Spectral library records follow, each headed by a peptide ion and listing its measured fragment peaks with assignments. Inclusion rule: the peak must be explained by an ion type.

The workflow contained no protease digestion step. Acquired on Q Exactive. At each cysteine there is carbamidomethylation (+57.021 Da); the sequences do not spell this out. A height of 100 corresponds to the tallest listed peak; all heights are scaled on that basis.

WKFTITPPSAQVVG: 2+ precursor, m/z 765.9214
159.092	29 (imm W)
171.149	8 (internal VV-CO)
175.108	11 (y2)
187.144	7 (internal TI-CO)
197.129	7 (internal TI-H2O)
199.108	12 (internal TP)
199.144	13 (internal VV)
215.139	5 (internal TI)
298.156	25 (b2-NH3)
315.182	24 (b2)
353.183	10 (internal PPSA)
384.189	11 (internal PSAQ)
462.249	22 (b3)
481.241	73 (internal PPSAQ)
580.311	50 (internal PPSAQV)
629.333	11 (b11++)
676.379	12 (b5)
754.411	100 (y8)
759.420	23 (b6-H2O)
777.431	52 (b6)
1058.565	28 (b9)
1129.605	22 (b10)
1257.663	52 (b11)
Conf.: 0.99

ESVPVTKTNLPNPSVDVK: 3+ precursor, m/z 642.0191
147.113	16 (y1)
189.087	18 (a2)
199.071	68 (b2-H2O)
217.082	23 (b2)
246.182	53 (y2)
280.166	5 (internal PVT-H2O)
298.140	31 (b3-H2O)
298.176	21 (internal PVT)
322.685	5 (y6++)
361.208	16 (y3)
399.188	43 (internal PSVD)
426.271	16 (internal PVTK)
457.278	7 (internal KTNL)
498.255	10 (internal PSVDV)
527.320	9 (internal PVTKT)
536.972	8 (y15+++)
610.285	26 (internal PNPSVD)
644.363	94 (y6)
706.889	24 (y13++)
758.404	20 (y7)
804.953	39 (y15++)
855.458	100 (y8)
938.494	15 (b9-H2O)
968.543	8 (y9)
1082.588	6 (y10)
1183.629	24 (y11)
Conf.: 0.99